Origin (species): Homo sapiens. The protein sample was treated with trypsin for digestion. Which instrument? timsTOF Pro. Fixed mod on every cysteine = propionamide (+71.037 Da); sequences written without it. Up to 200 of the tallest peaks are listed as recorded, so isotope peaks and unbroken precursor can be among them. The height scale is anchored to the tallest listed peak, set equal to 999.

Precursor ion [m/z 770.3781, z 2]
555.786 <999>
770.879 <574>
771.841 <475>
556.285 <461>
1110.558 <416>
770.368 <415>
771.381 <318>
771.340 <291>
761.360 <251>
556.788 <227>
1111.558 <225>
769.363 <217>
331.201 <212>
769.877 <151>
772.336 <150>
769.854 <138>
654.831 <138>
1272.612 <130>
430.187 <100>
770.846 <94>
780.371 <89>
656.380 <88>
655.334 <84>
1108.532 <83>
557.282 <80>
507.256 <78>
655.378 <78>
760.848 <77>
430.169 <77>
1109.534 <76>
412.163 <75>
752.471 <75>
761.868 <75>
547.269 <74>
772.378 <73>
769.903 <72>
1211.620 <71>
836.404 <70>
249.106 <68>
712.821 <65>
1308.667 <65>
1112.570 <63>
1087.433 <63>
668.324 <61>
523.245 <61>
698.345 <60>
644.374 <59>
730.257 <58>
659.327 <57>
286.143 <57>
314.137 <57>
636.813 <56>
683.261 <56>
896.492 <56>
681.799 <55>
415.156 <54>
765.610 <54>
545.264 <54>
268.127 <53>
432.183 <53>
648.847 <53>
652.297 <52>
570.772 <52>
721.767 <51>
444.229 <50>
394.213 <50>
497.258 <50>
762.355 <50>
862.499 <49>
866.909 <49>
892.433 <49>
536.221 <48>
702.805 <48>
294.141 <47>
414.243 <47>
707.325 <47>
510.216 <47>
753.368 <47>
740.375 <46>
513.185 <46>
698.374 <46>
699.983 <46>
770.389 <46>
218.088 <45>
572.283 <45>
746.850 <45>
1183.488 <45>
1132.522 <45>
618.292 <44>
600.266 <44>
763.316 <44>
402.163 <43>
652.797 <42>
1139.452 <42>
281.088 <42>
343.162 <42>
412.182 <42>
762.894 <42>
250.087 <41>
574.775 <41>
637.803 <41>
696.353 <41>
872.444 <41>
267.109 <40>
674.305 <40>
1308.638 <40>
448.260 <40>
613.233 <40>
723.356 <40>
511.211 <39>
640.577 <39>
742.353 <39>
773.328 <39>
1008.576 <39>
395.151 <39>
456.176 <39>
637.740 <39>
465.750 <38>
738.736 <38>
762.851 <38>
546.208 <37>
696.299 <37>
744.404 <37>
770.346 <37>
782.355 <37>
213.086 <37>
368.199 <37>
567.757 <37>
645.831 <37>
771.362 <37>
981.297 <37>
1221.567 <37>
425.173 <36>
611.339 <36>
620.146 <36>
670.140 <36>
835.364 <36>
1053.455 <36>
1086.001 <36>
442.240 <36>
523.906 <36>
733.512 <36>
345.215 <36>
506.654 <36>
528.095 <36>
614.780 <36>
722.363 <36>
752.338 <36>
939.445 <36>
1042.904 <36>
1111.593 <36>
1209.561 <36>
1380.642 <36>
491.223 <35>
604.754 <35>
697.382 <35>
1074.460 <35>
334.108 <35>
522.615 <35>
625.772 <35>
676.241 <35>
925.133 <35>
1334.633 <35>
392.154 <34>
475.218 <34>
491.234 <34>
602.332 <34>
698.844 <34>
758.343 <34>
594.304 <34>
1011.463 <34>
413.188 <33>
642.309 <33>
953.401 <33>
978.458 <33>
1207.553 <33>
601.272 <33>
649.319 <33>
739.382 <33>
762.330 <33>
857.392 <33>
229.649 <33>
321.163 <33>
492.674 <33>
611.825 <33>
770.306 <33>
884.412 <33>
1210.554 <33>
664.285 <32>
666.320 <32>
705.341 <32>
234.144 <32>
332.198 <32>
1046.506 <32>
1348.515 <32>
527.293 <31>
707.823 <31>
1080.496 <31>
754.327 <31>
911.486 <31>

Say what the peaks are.
234.144: y2+; 331.201: y3+; 655.378: y6+; 507.256: y9++; 1110.558: y10+; 555.786: y10++; 1211.620: y11+; 1308.667: y12+; 654.831: y12++; 698.345: y13++; 430.187: b5+; 1209.561: b12+; 547.269: y10-NH3++; 645.831: y12-H2O++; 412.182: b5-H2O+; 761.360: p-H2O++; 556.285: y10++ iso1; 556.788: y10++ iso2; 655.334: y12++ iso1; 698.844: y13++ iso1; 761.868: p-H2O++ iso1; 1111.558: y10+ iso1; 1112.570: y10+ iso2; 1210.554: b12+ iso1

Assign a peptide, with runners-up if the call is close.
GSSPTPPCSPVQPSK
Certainty: almost certain, 99%

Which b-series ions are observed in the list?
b5 and b12.